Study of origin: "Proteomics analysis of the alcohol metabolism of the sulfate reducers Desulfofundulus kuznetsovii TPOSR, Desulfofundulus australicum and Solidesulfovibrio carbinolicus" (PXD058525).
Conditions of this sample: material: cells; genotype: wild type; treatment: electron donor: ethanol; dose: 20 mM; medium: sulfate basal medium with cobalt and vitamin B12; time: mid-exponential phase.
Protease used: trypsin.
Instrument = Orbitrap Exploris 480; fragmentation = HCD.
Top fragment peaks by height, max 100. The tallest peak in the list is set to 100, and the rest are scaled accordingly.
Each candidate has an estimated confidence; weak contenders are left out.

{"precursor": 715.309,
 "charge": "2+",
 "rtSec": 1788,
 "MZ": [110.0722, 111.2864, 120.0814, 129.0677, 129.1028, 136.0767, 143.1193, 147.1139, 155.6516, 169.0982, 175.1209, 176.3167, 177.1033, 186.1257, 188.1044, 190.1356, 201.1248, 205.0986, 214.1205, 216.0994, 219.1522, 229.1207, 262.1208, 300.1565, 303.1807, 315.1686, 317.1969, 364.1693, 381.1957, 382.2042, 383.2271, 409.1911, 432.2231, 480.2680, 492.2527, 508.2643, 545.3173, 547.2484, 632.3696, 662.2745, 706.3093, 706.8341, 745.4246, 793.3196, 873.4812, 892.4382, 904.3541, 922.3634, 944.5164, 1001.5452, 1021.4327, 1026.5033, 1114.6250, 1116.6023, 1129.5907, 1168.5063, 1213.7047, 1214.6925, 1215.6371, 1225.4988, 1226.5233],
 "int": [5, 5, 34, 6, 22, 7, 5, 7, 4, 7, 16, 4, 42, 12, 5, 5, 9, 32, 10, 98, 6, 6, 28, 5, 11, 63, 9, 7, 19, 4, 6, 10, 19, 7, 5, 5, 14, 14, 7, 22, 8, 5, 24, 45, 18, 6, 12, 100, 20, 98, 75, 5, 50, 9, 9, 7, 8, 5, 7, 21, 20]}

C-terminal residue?
R, arginine.

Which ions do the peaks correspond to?
175.1209 → y1 +R
303.1807 → y3 +GA
432.2231 → y4 +E
547.2484 → y5 +D
662.2745 → y6 +D
793.3196 → y7 +M
922.3634 → y8 +E
1021.4327 → y9 +V
1168.5063 → y10 +F
205.0986 → b2 +GF
262.1208 → b3 +G
409.1911 → b4 +F
508.2643 → b5 +V
904.3541 → y8-H2O
177.1033 → a2
381.1957 → a4
706.3093 → precursor-H2O^2+
129.0677 → int. GA
201.1248 → int. VE-CO
229.1207 → int. VE
120.0814 → imm. F

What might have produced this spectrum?
  GFGFVEMDDEGAR (confidence 0.99)
Further peaks fit a co-eluting peptide: TNVLGAQSLLDAAR, charge 2, m/z 714.90; its peaks: b2 216.0994, b3 315.1686, y3 317.1969, y7 745.4246, y8 873.4812, y9 944.5164, y10 1001.5452, y11 1114.6250, y12 1213.7047